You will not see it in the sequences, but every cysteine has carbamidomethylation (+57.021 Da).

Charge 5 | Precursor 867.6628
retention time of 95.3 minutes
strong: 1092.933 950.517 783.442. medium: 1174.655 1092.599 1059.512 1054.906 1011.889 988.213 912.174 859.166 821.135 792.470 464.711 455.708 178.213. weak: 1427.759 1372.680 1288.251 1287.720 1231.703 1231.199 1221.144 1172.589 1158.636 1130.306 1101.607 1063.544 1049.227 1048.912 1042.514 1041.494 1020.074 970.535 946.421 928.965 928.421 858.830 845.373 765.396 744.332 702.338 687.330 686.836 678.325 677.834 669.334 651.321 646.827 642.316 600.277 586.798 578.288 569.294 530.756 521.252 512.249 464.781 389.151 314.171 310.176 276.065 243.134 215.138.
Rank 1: not identified
Measured neutral mass: 4333.278 Da

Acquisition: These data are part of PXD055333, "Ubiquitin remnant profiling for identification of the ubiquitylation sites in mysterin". The specimen is from Homo sapiens. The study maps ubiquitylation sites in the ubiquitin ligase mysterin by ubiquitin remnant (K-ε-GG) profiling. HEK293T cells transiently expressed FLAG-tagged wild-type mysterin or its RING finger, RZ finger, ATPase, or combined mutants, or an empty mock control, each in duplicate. Experimental condition: strain: HEK293T; material: cells; genotype: mysterin RING finger mutant (H4014N) overexpression; extract: K-ε-GG ubiquitin remnant peptide enrichment. Proteolysis: trypsin. Precursors were fragmented using HCD; instrument: Orbitrap Fusion Lumos.